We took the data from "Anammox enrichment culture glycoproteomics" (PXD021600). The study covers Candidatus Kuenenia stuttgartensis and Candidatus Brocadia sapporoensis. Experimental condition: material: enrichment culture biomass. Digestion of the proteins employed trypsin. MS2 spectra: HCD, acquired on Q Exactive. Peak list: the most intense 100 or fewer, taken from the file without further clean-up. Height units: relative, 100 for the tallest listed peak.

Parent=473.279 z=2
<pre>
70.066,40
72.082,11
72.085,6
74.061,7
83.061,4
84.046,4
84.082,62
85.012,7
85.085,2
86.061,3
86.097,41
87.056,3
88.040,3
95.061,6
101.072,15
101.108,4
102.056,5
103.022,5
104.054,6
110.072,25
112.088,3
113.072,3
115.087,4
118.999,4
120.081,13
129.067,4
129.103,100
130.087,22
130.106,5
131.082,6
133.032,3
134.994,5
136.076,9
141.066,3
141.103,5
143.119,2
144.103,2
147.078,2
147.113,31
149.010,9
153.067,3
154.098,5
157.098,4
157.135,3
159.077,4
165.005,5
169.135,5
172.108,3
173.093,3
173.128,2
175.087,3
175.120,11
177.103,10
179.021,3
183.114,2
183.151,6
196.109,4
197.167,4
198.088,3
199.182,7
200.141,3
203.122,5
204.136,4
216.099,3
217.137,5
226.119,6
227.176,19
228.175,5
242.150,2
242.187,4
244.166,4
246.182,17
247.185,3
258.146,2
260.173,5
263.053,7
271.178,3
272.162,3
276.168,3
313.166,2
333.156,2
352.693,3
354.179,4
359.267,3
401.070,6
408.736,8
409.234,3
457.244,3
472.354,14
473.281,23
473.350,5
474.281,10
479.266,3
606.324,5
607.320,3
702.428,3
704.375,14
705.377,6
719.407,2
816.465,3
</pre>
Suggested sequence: KLPQQGFK, 85%
Modifications: none
Monoisotopic mass: 944.5444 Da
Cleavages seen: 4 of 7
Peaks accounted for: 70.066 (immonium P); 84.046 (immonium Q-NH3); 84.082 (immonium K-NH3); 85.085 (immonium K-NH3 iso1); 86.097 (immonium L/I); 101.072 (immonium Q); 101.108 (a(1)); 120.081 (immonium F); 129.103 (y(1)-H2O); 130.087 (y(1)-NH3); 130.106 (y(1)-H2O iso1); 147.113 (y(1)); 242.187 (b(2)); 333.156 (internal QGF); 352.693 (y(6)++); 354.179 (internal PQQ); 473.281 (p++); 479.266 (y(4)); 607.320 (y(5)); 704.375 (y(6)); 705.377 (y(6) iso1)